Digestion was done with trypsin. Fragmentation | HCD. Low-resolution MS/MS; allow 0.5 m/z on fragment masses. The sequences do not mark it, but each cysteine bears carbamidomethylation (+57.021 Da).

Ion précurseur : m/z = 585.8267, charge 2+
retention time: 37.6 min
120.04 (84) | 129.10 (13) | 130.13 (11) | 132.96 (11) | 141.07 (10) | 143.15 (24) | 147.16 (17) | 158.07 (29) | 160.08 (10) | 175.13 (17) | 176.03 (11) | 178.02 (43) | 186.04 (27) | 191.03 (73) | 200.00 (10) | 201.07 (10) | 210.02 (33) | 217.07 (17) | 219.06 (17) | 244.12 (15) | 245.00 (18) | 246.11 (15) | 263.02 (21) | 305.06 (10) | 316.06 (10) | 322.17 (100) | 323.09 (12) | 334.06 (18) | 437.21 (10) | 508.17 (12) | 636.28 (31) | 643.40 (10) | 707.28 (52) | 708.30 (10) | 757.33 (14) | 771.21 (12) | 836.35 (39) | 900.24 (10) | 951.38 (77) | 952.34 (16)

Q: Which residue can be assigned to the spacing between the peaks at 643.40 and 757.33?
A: The residue mass of asparagine (N) is 114.04, which matches the gap of 113.93.

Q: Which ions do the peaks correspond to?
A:
147.16: y1 +K
643.40: y6
322.17: y6++
757.33: y7 +N
186.04: b2 +NA
129.10: y1-H2O
158.07: a2

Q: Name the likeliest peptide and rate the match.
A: NADLNAQVVVK
Reliability: confident, 99%

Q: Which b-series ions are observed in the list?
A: b2.

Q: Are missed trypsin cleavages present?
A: There are none.